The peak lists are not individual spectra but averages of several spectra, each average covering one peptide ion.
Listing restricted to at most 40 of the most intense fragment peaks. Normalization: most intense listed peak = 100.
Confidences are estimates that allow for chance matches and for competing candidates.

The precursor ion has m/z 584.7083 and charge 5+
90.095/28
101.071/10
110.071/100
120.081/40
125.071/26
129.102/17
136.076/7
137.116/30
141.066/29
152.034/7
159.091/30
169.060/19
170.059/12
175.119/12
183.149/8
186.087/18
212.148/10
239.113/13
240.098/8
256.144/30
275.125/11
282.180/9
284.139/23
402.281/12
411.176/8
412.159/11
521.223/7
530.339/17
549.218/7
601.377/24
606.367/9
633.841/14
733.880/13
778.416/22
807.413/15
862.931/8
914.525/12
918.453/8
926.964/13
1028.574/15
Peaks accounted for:
101.071 a1
110.071 Imm-H
120.081 Imm-F
136.076 Imm-Y
175.119 y1
275.125 b4-NH3^2
282.180 internal PLA
402.281 y3
411.176 b3-H2O
412.159 b3-NH3
530.339 y4
549.218 b4-NH3
601.377 y5
1028.574 y17-NH3^2
Match: QYHHPLAIHLDHHTKFDDIAQKVR
P(correct): 0.60

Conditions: Source species: Escherichia coli. Fragment ions were generated by HCD.